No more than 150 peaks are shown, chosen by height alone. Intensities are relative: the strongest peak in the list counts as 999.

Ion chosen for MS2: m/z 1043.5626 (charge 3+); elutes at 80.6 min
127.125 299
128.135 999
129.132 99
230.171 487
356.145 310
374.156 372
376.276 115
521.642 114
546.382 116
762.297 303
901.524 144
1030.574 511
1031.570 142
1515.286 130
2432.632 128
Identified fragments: 127.125 reporter ion | 128.135 reporter ion | 129.132 reporter ion | 230.171 tag ion | 356.145 b3-18 | 374.156 b3 | 376.276 y1 | 546.382 y3 | 762.297 b6 | 1030.574 y8 | 1031.570 y8 isotope
Proposed peptides:
* [+42.0106]-TTEMQEIAITEEK[+229.1629]PLLPGQSDAVK[+229.1629] (60%)
Observed mass: 3127.666 Da

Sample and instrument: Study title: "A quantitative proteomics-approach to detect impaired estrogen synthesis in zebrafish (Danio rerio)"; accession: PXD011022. The sample is from Danio rerio. Protease for the digest: trypsin. MS/MS acquired on Q Exactive.